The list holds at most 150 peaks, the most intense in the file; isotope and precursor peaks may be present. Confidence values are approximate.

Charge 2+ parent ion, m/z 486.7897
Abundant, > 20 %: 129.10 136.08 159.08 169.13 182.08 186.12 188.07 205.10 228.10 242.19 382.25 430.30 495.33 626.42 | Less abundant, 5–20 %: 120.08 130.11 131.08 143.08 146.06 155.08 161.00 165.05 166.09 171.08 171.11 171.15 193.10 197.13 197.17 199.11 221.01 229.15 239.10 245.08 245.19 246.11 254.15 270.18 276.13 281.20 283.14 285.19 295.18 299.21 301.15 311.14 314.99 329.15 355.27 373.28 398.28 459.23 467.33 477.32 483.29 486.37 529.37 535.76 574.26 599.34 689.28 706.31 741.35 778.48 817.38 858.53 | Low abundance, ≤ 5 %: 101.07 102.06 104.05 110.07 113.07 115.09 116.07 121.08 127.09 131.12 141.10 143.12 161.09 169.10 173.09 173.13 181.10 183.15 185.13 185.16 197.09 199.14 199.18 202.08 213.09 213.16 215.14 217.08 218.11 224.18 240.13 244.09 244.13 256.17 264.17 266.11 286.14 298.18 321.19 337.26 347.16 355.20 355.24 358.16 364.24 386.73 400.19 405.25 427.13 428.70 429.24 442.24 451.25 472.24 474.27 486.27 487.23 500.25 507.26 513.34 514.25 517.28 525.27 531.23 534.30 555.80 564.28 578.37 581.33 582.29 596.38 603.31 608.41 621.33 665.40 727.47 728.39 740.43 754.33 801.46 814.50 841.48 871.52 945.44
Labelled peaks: [(131.08, "a2"), (218.11, "a3"), (228.10, "b3-H2O"), (245.19, "y2"), (246.11, "b3"), (254.15, "int(PVG)"), (285.19, "int(VGK)"), (286.14, "int(STP)"), (298.18, "int(TPV)"), (299.21, "int(GKL)"), (329.15, "b4-H2O"), (347.16, "b4"), (355.20, "int(TPVG)"), (355.24, "y7-H2O^2+"), (355.27, "y3-H2O"), (364.24, "y7^2+"), (373.28, "y3"), (382.25, "int(PVGK)"), (398.28, "int(VGKL)"), (430.30, "y4"), (495.33, "int(PVGKL)"), (525.27, "b6-H2O"), (529.37, "y5"), (582.29, "b7-H2O"), (626.42, "y6"), (727.47, "y7"), (728.39, "b8"), (814.50, "y8"), (841.48, "b9"), (871.52, "y9")]
Peptide call: TGSTPVGKLL - high
Mods: none
Error: -0.3 ppm
Share of listed intensity explained: 30%
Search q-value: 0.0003
Taxon: Caenorhabditis elegans
Order taken from the database: none

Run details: Sampled organism(s): Caenorhabditis elegans. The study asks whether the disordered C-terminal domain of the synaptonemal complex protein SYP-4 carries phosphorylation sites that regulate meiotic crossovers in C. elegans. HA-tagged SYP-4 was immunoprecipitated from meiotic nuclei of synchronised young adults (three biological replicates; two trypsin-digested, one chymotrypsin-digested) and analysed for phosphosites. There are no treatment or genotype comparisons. Sample details: strain: syp-4::ha(ie29); gfp::cosa-1(meIs8); genotype: HA-tagged SYP-4, GFP-tagged COSA-1; material: meiotic nuclei from germline; time: young adult (48 hours after L1); medium: peptone-enriched nematode growth medium with E. coli OP50; treatment: bait: anti-HA antibody (SYP-4::HA); extract: anti-HA immunoprecipitation, in-gel digestion. The protein sample was treated with chymotrypsin for digestion.